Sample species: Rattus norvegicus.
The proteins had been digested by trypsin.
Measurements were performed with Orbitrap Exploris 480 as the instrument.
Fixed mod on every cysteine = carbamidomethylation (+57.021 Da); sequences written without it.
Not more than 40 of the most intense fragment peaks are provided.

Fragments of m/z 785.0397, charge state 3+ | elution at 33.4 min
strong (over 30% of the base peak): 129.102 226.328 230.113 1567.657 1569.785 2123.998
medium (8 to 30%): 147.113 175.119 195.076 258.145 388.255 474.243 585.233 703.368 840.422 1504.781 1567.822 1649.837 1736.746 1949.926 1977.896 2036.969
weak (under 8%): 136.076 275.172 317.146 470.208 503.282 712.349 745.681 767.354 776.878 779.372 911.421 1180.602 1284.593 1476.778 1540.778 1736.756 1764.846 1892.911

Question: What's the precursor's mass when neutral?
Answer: The m/z less the proton mass (1.00728), all multiplied by 3, is 2352.097 Da.

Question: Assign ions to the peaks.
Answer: 147.113: y1; 275.172: y2; 388.255: y3; 503.282: y4; 703.368: y6; 840.422: y7; 1649.837: y14; 1764.846: y15; 1892.911: y16; 1949.926: y17; 2036.969: y18; 2123.998: y19; 230.113: b2; 317.146: b3; 129.102: y1-H2O; 258.145: y2-NH3; 779.372: precursor-NH3 3+

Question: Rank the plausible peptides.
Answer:
1) TQSSGQDGRPQEELHAEDLQK | confident, 99%